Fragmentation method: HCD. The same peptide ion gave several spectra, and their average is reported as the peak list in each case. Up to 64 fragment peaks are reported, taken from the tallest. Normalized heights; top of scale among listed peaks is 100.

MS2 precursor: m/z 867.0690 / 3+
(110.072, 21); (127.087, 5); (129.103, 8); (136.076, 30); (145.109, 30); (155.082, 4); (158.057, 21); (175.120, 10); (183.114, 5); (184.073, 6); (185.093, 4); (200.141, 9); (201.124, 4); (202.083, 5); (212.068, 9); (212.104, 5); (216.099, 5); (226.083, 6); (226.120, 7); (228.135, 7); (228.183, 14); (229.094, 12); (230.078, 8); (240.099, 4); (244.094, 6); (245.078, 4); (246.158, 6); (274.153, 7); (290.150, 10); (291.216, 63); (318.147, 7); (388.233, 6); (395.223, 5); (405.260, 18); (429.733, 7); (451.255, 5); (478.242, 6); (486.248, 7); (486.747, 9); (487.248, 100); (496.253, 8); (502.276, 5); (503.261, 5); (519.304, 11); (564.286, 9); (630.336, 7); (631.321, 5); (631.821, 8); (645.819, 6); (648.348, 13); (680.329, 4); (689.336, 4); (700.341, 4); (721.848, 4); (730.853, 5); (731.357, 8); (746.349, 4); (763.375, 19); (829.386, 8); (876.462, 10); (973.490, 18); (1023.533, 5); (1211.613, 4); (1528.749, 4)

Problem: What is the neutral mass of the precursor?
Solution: In daltons, 2598.185, from (m/z − 1.00728) × 3.

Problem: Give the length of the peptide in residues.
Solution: The peptide has 18 residues.

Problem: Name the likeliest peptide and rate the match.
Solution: [+144.1021]-EENK[+144.1021]S[+79.9663]DPGYSTFIDENNK[+144.1021]
How sure: 99%

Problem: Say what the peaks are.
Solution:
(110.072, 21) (?); (127.087, 5) (PG-CO internal); (129.103, 8) (?); (136.076, 30) (imm Y); (145.109, 30) (tag ion); (155.082, 4) (PG internal); (158.057, 21) (?); (175.120, 10) (?); (183.114, 5) (?); (184.073, 6) (?); (185.093, 4) (?); (200.141, 9) (?); (201.124, 4) (?); (202.083, 5) (?); (212.068, 9) (?); (212.104, 5) (?); (216.099, 5) (EN-CO internal); (226.083, 6) (EN-H2O internal); (226.120, 7) (?); (228.135, 7) (?); (228.183, 14) (?); (229.094, 12) (NN internal); (230.078, 8) (?); (240.099, 4) (?); (244.094, 6) (EN internal); (245.078, 4) (DE internal); (246.158, 6) (a1); (274.153, 7) (b1); (290.150, 10) (?); (291.216, 63) (y1); (318.147, 7) (PGY internal); (388.233, 6) (y2-NH3); (395.223, 5) (b4^2); (405.260, 18) (y2); (429.733, 7) (b5-H3PO4^2); (451.255, 5) (?); (478.242, 6) (?); (486.248, 7) (?); (486.747, 9) (?); (487.248, 100) (b6-H3PO4^2); (496.253, 8) (?); (502.276, 5) (y3-NH3); (503.261, 5) (y7-H2O^2); (519.304, 11) (y3); (564.286, 9) (b8-H3PO4^2); (630.336, 7) (y4-H2O); (631.321, 5) (y4-NH3); (631.821, 8) (?); (645.819, 6) (b9-H3PO4^2); (648.348, 13) (y4); (680.329, 4) (?); (689.336, 4) (b10-H3PO4^2); (700.341, 4) (?); (721.848, 4) (?); (730.853, 5) (?); (731.357, 8) (?); (746.349, 4) (y5-NH3); (763.375, 19) (y5); (829.386, 8) (?); (876.462, 10) (y6); (973.490, 18) (b6-H3PO4); (1023.533, 5) (y7); (1211.613, 4) (y9); (1528.749, 4) (y12)

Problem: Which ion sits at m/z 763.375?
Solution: mz=763.375; ion=y5; description=the last 5 residues (DENNK), charge 1+